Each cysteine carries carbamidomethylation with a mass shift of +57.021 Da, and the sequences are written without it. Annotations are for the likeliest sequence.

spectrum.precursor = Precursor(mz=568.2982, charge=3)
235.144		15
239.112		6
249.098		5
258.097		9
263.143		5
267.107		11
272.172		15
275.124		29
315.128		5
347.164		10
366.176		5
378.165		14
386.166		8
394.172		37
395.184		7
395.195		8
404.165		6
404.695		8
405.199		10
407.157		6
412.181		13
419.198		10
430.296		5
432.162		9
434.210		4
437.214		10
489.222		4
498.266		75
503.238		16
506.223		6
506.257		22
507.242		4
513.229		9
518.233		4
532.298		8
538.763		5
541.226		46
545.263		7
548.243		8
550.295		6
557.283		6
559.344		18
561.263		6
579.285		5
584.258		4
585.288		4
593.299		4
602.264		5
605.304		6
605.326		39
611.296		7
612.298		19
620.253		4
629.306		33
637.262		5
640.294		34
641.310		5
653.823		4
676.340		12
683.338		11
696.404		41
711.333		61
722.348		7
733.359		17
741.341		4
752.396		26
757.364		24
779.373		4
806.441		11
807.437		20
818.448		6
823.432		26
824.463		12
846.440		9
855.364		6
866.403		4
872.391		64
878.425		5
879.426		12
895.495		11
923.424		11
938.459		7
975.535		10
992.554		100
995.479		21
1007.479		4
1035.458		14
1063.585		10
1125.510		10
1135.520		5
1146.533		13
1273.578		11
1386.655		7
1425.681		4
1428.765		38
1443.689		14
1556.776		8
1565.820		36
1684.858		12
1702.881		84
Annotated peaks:
- y4, 430.296
- y5, 559.344
- y6, 696.404
- y7, 824.463
- y8, 895.495
- y9, 992.554
- y10, 1063.585
- y10++, 532.298
- y13, 1428.765
- y14, 1565.820
- b2, 275.124
- b3, 412.181
- b4, 541.226
- b5, 640.294
- b6, 711.333
- b7++, 404.695
- b8, 879.426
- b9, 1007.479
- b11, 1273.578
- b12, 1386.655
- b13, 1443.689
- b13++, 722.348
- b14, 1556.776
- y7-H2O, 806.441
- y7-NH3, 807.437
- y9-NH3, 975.535
- b3-H2O, 394.172
- b6-H2O++, 347.164
- b13-H2O, 1425.681
- a4, 513.229
- a5, 612.298
- a6, 683.338
- p, 1702.881
- int HE-CO, 239.112
- int HE-H2O, 249.098
- int HE, 267.107
- int HEV, 366.176
- int HHE, 404.165
- int HEVA, 437.214
- int HHEV, 503.238
- int PAQHEL, 676.340
Peptide: HHHEVAPAQHELGLK [very high, 99%]
Modified residues: none
Theoretical neutral mass: 1701.8699 Da
Error: +1.7 ppm
Share of listed intensity explained: 54%
Protein: Glutamine synthetase (glnA, A0A0H3C9D7)
Position in protein: 211-225
Neutral mass: 1701.873 Da
Likely interfering peptide: AAGDAFVTTER, charge 2, m/z 569.28; its peaks: b4 315.128, b5 386.166, y4 506.257, y5 605.326, y6 752.396, y7 823.432, y8 938.459, y9 995.479

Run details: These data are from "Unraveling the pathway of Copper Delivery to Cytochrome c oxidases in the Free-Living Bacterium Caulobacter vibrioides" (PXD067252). The sample was obtained from Caulobacter vibrioides NA1000. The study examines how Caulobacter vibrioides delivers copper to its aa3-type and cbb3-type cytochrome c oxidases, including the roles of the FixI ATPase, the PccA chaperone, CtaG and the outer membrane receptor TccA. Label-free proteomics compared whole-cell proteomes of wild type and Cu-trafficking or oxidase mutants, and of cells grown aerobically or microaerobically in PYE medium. Conditions of this sample: strain: NA1000; material: whole cells. Proteins were digested with trypsin. What were the spectra measured on? timsTOF Pro.